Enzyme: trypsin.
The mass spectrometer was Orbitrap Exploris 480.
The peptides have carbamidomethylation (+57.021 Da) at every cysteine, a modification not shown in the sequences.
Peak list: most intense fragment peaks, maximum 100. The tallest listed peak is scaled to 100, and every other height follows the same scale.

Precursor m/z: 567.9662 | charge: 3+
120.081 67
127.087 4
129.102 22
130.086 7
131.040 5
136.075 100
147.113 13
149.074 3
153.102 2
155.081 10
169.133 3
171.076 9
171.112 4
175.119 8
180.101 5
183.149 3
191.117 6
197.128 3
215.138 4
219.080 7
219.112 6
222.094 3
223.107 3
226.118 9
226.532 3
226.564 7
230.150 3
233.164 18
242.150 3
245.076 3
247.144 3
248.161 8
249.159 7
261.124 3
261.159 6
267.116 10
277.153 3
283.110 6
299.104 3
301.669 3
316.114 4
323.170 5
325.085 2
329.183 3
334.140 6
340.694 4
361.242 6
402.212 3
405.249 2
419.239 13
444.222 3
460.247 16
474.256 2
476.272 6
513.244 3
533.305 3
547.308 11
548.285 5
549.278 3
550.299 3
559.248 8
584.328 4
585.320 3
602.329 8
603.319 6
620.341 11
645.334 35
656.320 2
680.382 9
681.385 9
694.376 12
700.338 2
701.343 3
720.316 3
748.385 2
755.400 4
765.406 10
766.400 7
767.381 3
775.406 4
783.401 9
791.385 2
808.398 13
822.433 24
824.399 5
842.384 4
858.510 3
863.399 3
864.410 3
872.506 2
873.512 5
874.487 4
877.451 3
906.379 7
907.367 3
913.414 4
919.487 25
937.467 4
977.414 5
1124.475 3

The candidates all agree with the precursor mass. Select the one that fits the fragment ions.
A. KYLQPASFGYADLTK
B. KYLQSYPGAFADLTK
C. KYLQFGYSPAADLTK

B, which is KYLQSYPGAFADLTK.

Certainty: high
Fragment assignments:
* 120.081 = imm. F
* 127.087 = int(PG-CO)
* 129.102 = y1-H2O
* 130.086 = y1-NH3
* 136.075 = imm. Y
* 147.113 = y1
* 155.081 = int(PG)
* 191.117 = int(AF-CO)
* 197.128 = int(LT-H2O)
* 215.138 = int(LT)
* 219.112 = int(AF)
* 226.118 = int(PGA)
* 230.150 = y2-H2O
* 242.150 = int(LQ)
* 248.161 = y2
* 249.159 = int(YL-CO)
* 261.124 = int(YP)
* 277.153 = int(YL)
* 301.669 = b5-H2O^2+
* 329.183 = int(LQS)
* 334.140 = int(FAD)
* 361.242 = y3
* 405.249 = b3
* 444.222 = int(PGAFA)
* 460.247 = y9^2+
* 476.272 = y4
* 533.305 = b4
* 547.308 = y5
* 559.248 = int(PGAFAD)
* 602.329 = b5-H2O
* 603.319 = b5-NH3
* 620.341 = b5
* 694.376 = y6
* 748.385 = y7-NH3
* 765.406 = y7
* 783.401 = b6
* 822.433 = y8
* 919.487 = y9
* 937.467 = b8